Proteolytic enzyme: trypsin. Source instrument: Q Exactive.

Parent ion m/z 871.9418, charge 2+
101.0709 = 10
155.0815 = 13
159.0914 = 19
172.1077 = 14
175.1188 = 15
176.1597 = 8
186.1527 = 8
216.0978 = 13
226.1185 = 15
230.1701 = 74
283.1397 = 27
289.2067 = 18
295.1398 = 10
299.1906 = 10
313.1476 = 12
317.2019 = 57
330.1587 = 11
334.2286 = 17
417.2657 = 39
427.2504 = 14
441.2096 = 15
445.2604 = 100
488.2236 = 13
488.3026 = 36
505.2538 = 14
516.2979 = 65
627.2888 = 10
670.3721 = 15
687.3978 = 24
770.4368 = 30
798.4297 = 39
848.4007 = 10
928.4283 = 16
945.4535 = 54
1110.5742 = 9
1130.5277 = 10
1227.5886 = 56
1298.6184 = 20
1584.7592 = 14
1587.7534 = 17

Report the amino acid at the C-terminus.
Arginine (R)

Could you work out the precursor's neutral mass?
1741.869 Da, obtained as 2 × (m/z − 1.00728).

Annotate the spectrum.
175.1188 = y1 +R, 505.2538 = y4 +WGS, 848.4007 = y8, 945.4535 = y9 +P, 1130.5277 = y11 +GQ, 1227.5886 = y12 +P, 1298.6184 = y13 +A, 317.2019 = b1 +[TMT6plex]-S, 445.2604 = b2 +Q, 516.2979 = b3 +A, 670.3721 = b5 +PG, 798.4297 = b6 +Q, 1110.5742 = b10, 488.2236 = y4-17, 928.4283 = y9-17, 427.2504 = b2-18, 289.2067 = a1, 417.2657 = a2, 488.3026 = a3, 770.4368 = a6, 155.0815 = internal PG, 216.0978 = internal SQ, 226.1185 = internal QP, 283.1397 = internal PGQ, 441.2096 = internal PGASQ, 627.2888 = internal PGASQW, 101.0709 = imm(Q), 159.0914 = imm(W), 230.1701 = whole tag

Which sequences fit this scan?
[TMT6plex]-SQAPGQPGASQWGSR
ID confidence: very strong, 99%

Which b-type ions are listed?
b1, b2, b3, b5, b6 and b10.

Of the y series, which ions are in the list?
y1, y4, y8, y9, y11, y12 and y13.

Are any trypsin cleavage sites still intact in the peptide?
It has none.

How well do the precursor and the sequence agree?
The m/z should be 871.9422 in theory, so the error is -0.5 ppm.